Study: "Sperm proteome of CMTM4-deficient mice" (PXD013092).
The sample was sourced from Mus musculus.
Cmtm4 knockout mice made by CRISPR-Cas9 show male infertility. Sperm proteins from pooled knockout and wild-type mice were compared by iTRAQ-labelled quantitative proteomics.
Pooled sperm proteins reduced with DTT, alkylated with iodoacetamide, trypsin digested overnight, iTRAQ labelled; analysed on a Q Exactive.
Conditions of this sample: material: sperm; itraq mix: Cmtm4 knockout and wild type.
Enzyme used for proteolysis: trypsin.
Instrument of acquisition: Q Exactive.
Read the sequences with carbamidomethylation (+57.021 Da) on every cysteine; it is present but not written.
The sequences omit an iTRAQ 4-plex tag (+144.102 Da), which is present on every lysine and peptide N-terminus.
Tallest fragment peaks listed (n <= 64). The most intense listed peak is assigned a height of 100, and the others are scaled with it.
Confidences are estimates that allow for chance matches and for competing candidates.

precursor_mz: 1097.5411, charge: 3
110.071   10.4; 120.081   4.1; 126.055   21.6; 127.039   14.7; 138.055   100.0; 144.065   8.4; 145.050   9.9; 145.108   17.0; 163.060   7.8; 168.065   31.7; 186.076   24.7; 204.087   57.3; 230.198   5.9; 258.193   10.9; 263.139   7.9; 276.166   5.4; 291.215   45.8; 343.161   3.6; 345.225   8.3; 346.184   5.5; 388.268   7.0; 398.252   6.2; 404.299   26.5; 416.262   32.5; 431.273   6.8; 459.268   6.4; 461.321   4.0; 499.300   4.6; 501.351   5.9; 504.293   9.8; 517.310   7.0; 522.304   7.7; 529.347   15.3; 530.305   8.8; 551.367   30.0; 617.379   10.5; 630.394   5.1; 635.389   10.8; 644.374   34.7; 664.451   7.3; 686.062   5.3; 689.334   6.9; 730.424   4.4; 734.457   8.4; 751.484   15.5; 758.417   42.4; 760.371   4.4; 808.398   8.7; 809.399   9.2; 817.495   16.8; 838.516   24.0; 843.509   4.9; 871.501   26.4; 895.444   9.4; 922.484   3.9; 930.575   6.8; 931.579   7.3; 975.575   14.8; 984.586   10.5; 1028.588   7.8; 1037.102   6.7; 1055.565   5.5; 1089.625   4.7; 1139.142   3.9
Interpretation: unassigned
Measured neutral mass: 3289.601 Da